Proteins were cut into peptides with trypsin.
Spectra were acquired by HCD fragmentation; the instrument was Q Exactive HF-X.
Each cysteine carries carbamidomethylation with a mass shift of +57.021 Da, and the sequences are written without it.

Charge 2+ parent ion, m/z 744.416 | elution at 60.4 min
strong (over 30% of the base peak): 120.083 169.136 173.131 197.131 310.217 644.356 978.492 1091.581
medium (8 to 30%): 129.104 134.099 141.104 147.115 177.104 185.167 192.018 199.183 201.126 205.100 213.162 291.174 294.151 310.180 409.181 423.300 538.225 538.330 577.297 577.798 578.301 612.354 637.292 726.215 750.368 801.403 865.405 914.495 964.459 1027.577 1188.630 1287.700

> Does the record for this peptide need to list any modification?
Yes. Reportable: oxidation on M12.

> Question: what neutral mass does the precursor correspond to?
1486.817 Da, from (m/z − 1.00728) × 2.

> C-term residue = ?
K, lysine.

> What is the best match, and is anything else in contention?
TVPVILDIVEDM[Oxidation]K - 99%

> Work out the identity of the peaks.
a2+: 173.131
y11++: 644.356
internal-PVI: 310.217
y9+: 1091.581
y8+: 978.492
y7+: 865.405
b2+: 201.126
y11+: 1287.700
internal-PVILD: 538.330
y2+: 294.151
y1-H2O+: 129.104
y9-CH4SO+: 1027.577
y5+: 637.292
y1+: 147.115
y4+: 538.225
internal-PVIL: 423.300
y3+: 409.181
y8-CH4SO+: 914.495
y11-CH4SO++: 612.354

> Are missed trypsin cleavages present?
No, none.